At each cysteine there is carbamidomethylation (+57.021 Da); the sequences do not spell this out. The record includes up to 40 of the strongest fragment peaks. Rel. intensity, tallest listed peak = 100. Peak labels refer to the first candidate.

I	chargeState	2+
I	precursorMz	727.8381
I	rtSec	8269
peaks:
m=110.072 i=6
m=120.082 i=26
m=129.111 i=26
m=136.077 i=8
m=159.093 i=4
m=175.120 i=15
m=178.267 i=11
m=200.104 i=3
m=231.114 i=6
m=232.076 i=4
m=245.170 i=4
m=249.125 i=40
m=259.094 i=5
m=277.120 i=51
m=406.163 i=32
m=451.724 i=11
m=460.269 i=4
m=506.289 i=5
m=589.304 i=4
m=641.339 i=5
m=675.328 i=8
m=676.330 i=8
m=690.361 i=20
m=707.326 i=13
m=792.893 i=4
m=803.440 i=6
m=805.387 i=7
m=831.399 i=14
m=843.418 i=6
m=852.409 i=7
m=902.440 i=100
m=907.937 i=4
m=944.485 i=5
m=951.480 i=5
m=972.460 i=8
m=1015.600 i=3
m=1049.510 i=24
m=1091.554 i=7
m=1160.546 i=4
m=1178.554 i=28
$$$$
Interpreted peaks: y(1) = 175.120 | y(3) = 460.269 | y(5) = 690.361 | y(6) = 805.387 | y(7) = 902.440 | y(7)++ = 451.724 | y(8) = 1049.510 | y(9) = 1178.554 | b(2) = 277.120 | b(3) = 406.163 | y(9)-H2O = 1160.546 | a(2) = 249.125 | int. EE = 259.094 | imm. F = 120.082 | imm. W = 159.093
Candidate: FEEFPDTEVWR [99%]
Modifications: none | Monoisotopic mass: 1453.6514 Da | Cleavages seen: 7 of 10 | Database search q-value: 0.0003 | Protein match: Hypothetical conserved protein (RHE_PC00112, Q2K1F7) | Residues: 87-97 | Organism: Rhizobium etli

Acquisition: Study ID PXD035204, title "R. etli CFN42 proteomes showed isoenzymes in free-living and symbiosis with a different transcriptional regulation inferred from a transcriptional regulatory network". The sample comes from Rhizobium etli CFN 42. Experimental condition: strain: CFN42; material: bacteroids from root nodules; setting: symbiosis with Phaseolus vulgaris; time: 18 days post-inoculation. The proteins were cleaved with trypsin. Fragmentation: HCD; instrument: LTQ.